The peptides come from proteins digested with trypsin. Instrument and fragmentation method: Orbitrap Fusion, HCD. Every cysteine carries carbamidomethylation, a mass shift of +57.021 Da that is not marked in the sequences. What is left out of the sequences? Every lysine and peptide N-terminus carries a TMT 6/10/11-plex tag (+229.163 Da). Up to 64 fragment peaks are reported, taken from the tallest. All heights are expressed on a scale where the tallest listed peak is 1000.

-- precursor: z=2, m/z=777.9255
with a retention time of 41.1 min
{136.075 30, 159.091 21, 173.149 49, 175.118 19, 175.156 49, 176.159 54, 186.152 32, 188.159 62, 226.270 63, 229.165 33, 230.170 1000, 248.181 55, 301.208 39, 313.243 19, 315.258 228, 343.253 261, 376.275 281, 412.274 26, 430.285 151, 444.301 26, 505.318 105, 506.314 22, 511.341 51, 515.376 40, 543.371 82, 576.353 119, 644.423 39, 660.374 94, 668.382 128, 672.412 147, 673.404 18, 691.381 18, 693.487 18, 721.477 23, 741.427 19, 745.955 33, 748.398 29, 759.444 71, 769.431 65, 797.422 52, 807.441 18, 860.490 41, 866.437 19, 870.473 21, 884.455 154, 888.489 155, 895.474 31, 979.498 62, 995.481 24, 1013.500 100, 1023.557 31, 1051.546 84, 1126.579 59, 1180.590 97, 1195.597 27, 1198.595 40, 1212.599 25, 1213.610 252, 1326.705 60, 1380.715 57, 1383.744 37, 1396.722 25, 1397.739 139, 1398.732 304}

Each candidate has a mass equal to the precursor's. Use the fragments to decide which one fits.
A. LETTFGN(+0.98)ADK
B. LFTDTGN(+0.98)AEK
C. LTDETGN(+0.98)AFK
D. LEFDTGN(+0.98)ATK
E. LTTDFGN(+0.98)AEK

Best fit: E
Matches (b and y ions) = 3 for A, 9 for B, 4 for C, 3 for D and 12 for E.

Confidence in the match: high, 99%
Peak assignments: 376.275 y1+; 505.318 y2+; 576.353 y3+; 691.381 y4+; 748.398 y5+; 895.474 y6+; 1212.599 y9+; 343.253 b1+; 444.301 b2+; 660.374 b4+; 807.441 b5+; 979.498 b7+; 315.258 a1+; 230.170 intact tag